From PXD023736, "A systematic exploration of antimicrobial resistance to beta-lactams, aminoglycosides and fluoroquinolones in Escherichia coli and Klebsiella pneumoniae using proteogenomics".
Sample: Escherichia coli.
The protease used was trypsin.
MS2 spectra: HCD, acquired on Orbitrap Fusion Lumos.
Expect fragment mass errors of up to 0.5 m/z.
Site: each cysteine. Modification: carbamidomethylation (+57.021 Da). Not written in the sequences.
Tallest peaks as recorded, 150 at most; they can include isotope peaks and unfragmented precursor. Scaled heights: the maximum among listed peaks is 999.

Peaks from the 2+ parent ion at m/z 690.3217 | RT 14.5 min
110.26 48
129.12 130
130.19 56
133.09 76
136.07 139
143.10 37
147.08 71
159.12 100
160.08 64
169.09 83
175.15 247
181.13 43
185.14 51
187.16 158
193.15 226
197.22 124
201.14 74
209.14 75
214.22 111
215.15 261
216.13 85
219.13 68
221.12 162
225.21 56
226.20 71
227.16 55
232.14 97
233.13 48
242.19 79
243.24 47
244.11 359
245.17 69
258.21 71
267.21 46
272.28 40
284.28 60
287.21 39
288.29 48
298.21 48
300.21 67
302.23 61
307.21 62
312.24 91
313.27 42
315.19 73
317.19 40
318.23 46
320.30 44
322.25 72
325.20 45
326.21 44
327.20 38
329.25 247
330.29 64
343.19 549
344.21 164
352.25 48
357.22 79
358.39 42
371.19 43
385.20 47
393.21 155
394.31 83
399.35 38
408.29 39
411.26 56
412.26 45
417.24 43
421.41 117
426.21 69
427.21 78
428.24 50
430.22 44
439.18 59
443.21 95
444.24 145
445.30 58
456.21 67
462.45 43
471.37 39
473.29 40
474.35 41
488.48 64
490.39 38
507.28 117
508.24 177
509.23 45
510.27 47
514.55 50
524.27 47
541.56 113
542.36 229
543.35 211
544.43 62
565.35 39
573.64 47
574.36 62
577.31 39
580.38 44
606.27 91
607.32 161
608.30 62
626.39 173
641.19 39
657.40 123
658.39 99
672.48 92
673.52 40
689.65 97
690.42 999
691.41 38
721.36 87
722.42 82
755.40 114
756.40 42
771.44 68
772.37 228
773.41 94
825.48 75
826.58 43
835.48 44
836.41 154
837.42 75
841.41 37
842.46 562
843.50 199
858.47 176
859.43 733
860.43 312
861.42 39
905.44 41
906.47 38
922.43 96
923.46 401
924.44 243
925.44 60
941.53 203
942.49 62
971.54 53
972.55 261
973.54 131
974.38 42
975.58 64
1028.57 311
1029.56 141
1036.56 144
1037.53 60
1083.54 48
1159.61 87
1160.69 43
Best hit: GYMSVSESNHLR 99%
Modifications: none | Precursor mass error: -0.8 ppm | Explained intensity: 20% | Bonds covered: 9 of 11 | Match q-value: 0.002 | Taxon: Escherichia coli
Peak annotations: 110.26 H immonium, 136.07 Y immonium, 175.15 y1, 193.15 a2, 221.12 b2, 288.29 y2, 352.25 b3, 408.29 y3-NH3, 411.26 a4, 439.18 b4, 510.27 a5, 607.32 b6-H2O, 608.30 b6-H2O iso1, 626.39 y5, 755.40 y6, 756.40 y6 iso1, 841.41 b8, 842.46 y7, 843.50 y7 iso1, 941.53 y8, 942.49 y8 iso1, 1028.57 y9, 1029.56 y9 iso1, 1159.61 y10, 1160.69 y10 iso1